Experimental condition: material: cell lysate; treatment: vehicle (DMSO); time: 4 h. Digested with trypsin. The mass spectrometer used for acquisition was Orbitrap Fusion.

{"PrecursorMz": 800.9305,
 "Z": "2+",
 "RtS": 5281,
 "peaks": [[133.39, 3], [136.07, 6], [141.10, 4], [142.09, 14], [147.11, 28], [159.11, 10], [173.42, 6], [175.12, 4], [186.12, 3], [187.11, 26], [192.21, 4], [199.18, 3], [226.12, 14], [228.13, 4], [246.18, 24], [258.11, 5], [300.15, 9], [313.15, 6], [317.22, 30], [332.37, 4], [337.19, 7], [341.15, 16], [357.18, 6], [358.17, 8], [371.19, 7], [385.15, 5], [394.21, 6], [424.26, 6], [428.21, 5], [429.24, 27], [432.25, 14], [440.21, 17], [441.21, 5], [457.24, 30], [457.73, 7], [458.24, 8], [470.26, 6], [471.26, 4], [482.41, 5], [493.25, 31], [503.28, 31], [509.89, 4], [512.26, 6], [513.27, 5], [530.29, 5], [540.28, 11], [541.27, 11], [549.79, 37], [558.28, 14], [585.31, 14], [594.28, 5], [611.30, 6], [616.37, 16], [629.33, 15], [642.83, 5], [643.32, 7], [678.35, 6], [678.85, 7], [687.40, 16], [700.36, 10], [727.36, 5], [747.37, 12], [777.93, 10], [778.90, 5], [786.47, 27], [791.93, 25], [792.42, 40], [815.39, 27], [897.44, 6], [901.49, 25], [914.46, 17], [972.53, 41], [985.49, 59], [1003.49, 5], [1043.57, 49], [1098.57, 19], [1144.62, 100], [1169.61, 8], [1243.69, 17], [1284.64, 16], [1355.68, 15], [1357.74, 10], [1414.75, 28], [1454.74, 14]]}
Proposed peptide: K(cm)GNVTAADVAIADAVK
Conf.: 0.75
Precursor neutral mass: 1599.846 Da
Ion assignments: 1144.62 [y12]; 985.49 [b10]; 1043.57 [y11]; 972.53 [y10]; 792.42 [p-NH3^2]; 549.79 [b11^2]; 493.25 [b10^2]; 503.28 [y5]; 317.22 [y3]; 457.24 [b4]; 147.11 [y1]; 1414.75 [y15]; 429.24 [a4]; 786.47 [y8]; 815.39 [b8]; 901.49 [y9]; 791.93 [p-H2O^2]; 246.18 [y2]; 1098.57 [b11]; 440.21 [b4-NH3]; 914.46 [b9]; 1243.69 [y13]; 687.40 [y7]; 341.15 [b3-NH3]; 616.37 [y6]; 1284.64 [b13]; 629.33 [b6]; 1355.68 [b14]; 558.28 [b5]; 432.25 [y4]; 585.31 [b12^2]; 226.12 [b2-H2O]; 1454.74 [b15]; 540.28 [b5-H2O]; 541.27 [b5-NH3]; 1357.74 [y14]; 700.36 [b7]; 159.11 [a1]; 300.15 [internal IAD]; 358.17 [b3]; 1169.61 [b12]; 678.85 [b14^2+i]; 457.73 [b9^2]; 371.19 [internal AIAD]; 678.35 [b14^2]; 897.44 [b9-NH3]; 611.30 [b6-H2O]; 357.18 [internal AADV]; 258.11 [internal AAD]; 530.29 [a5]; 642.83 [b13^2]